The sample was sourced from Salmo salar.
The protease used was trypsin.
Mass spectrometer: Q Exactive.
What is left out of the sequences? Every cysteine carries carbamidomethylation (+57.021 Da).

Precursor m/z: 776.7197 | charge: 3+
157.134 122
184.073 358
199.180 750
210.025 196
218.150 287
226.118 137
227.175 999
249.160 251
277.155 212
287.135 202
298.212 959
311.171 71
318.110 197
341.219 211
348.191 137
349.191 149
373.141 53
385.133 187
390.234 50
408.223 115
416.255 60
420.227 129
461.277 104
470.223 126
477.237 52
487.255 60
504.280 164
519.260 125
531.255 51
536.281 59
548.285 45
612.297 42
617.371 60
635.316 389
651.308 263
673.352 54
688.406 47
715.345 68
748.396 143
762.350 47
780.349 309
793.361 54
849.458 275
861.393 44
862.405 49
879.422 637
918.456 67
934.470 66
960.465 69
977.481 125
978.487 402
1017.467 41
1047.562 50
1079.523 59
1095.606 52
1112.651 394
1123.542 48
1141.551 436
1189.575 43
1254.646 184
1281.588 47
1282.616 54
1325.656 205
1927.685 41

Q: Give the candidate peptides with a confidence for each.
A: LNIYIAMDISDSIVEDQFNK
Conf.: fairly high
Alternative assignments: LINYIAMDISDSIVEDQFNK [very low]
The peaks leave doubt about the order of one residue pair.

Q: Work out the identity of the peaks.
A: y7 at 879.422; y6 at 780.349; y5 at 651.308; b3 at 341.219; AMD internal at 318.110; b4 at 504.280; YIA internal at 348.191; y4-NH3 at 519.260; y3 at 408.223; IYIA internal at 461.277; b8 at 934.470; b5 at 617.371; b4-NH3 at 487.255; y4 at 536.281; y9 at 1079.523; b9 at 1047.562; y7-NH3 at 862.405; y6-H2O at 762.350; y11 at 1281.588; b6 at 688.406

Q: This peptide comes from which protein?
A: C3/C5 convertase (LOC106602980, A0A1S3RH23), residues 261 to 280.

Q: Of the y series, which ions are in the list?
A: y3, y4, y5, y6, y7, y9 and y11.

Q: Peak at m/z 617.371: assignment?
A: It is b5 at m/z 617.371: the first 5 residues (LNIYI), charge 1+.